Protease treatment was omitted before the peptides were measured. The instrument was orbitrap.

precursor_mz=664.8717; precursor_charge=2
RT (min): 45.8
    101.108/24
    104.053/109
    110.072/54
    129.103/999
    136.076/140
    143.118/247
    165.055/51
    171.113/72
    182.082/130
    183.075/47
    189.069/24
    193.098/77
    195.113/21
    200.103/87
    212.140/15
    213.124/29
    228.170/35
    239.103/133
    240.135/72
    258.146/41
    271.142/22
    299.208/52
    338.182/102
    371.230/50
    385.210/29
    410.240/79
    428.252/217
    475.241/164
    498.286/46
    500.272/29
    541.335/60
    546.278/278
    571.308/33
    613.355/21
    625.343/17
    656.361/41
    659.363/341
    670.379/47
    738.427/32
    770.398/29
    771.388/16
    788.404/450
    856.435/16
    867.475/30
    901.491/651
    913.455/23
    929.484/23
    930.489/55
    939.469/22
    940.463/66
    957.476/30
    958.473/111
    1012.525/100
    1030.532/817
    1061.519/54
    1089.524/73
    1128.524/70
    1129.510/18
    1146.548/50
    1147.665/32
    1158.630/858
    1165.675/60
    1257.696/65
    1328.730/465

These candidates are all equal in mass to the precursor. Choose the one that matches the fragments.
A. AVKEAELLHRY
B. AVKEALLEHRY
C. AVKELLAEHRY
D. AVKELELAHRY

D - AVKELELAHRY.

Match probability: 99%
Interpreted peaks:
182.082  y1 +Y
338.182  y2 +R
475.241  y3 +H
546.278  y4 +A
659.363  y5 +L
788.404  y6 +E
901.491  y7 +L
1030.532  y8 +E
1158.630  y9 +K
1257.696  y10 +V
171.113  b2 +AV
299.208  b3 +K
428.252  b4 +E
541.335  b5 +L
670.379  b6 +E
1147.665  b10
770.398  y6-H2O
1012.525  y8-H2O
571.308  y9-NH3^2+
410.240  b4-H2O
143.118  a2
656.361  precursor-NH3^2+
1328.730  precursor
228.170  int VK
240.135  int KE-H2O
258.146  int KE
371.230  int KEL
500.272  int KELE
101.108  immonium K
110.072  immonium H
136.076  immonium Y